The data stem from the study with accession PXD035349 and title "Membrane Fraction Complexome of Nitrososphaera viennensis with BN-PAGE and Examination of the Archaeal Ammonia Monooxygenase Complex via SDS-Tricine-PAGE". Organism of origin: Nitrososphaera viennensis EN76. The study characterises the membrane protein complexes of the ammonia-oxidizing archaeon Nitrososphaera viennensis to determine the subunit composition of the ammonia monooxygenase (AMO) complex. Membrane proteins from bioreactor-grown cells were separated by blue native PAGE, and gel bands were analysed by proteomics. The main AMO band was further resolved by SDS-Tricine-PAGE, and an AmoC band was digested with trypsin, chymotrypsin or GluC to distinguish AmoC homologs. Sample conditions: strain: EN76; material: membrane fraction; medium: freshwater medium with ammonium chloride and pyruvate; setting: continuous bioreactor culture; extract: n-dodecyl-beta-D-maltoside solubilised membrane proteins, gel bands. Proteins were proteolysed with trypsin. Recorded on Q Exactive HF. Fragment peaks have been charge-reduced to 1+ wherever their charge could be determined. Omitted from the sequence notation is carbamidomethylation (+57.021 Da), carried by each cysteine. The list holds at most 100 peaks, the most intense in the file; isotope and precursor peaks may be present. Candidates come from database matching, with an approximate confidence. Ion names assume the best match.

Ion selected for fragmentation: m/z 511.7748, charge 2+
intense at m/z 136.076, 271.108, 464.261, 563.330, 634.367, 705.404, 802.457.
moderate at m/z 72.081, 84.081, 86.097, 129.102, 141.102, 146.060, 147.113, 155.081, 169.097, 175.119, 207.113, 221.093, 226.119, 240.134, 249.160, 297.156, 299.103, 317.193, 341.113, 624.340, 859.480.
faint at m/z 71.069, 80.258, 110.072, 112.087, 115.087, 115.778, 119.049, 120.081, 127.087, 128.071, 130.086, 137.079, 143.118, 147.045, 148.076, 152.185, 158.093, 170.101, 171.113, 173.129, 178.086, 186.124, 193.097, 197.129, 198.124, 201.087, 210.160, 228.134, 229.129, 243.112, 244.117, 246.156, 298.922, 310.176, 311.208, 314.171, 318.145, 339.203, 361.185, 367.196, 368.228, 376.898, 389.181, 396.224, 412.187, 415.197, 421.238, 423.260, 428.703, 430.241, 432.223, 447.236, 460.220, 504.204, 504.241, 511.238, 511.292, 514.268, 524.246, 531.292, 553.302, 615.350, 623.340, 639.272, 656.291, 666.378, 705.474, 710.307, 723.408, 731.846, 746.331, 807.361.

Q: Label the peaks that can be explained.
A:
m/z 634.367: y6
m/z 802.457: y8
m/z 136.076: imm Y
m/z 705.404: y7
m/z 563.330: y5
m/z 464.261: y4
m/z 859.480: y9
m/z 169.097: int(PA)
m/z 141.102: int(PA-CO)
m/z 240.134: int(PAA)
m/z 175.119: y1
m/z 226.119: int(GPA)
m/z 155.081: int(GP)
m/z 297.156: int(GPAA)
m/z 317.193: y3
m/z 221.093: b2
m/z 72.081: imm V
m/z 193.097: a2
m/z 318.145: b3
m/z 460.220: b5
m/z 127.087: int(GP-CO)
m/z 339.203: int(PAAV)
m/z 361.185: a4
m/z 137.079: imm Y M+1
m/z 432.223: a5
m/z 389.181: b4
m/z 246.156: y2
m/z 120.081: imm F
m/z 430.241: y9^2
m/z 171.113: int(AV)
m/z 229.129: y2-NH3
m/z 112.087: imm R-NH3
m/z 447.236: y4-NH3
m/z 158.093: y1-NH3
m/z 143.118: int(AV-CO)
m/z 170.101: int(PA) M+1

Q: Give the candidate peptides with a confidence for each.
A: YGPAAVFAAR
Match confidence: 0.99

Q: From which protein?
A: DedA family protein (NVIE_030120, A0A060HL97), residues 125 to 134.

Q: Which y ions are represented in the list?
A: y1, y2, y3, y4, y5, y6, y7, y8 and y9.

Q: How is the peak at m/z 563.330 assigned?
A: Ion y5 is the peak at m/z 563.330: the last 5 residues (VFAAR), charge 1+.

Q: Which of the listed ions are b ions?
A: b2, b3, b4 and b5.